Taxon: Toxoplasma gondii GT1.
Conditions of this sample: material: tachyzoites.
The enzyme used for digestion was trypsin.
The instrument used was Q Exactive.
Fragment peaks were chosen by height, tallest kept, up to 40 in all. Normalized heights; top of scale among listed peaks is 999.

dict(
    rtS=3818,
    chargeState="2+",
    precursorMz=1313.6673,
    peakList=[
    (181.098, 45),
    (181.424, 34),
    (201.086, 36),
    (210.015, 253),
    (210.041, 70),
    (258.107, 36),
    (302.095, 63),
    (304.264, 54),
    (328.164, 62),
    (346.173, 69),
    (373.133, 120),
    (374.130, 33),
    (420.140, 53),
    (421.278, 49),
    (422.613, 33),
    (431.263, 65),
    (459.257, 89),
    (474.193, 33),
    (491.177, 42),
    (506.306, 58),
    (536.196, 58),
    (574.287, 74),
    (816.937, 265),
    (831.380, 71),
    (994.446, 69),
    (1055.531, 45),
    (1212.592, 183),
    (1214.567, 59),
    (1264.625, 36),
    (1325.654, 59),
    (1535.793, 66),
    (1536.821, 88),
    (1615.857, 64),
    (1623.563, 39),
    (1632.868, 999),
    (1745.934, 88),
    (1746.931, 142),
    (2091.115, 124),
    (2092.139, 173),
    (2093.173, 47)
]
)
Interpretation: DGEAYPTFLPPLIGTGFTNEAFLR
Probability: 90%
Other candidates: -
Modified residues: none
Calculated monoisotopic mass: 2625.3115 Da
Error: +3.3 ppm
Explained intensity: 62%
Bonds covered: 7 of 23
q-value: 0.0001
From protein: Leucine rich repeat protein (TGGT1_313370, S7W864)
Protein positions: 1102-1125
Fragment ions: internal EA = 201.086 | internal GEA = 258.107 | b3 = 302.095 | internal PTF-H2O = 328.164 | internal PTF = 346.173 | b4 = 373.133 | internal LPPL = 421.278 | internal PTFL = 459.257 | y4 = 506.306 | b5 = 536.196 | y15++ = 816.937 | b9 = 994.446 | y11 = 1212.592 | y15 = 1632.868 | y16 = 1745.934 | y16 M+1 = 1746.931 | y19 = 2091.115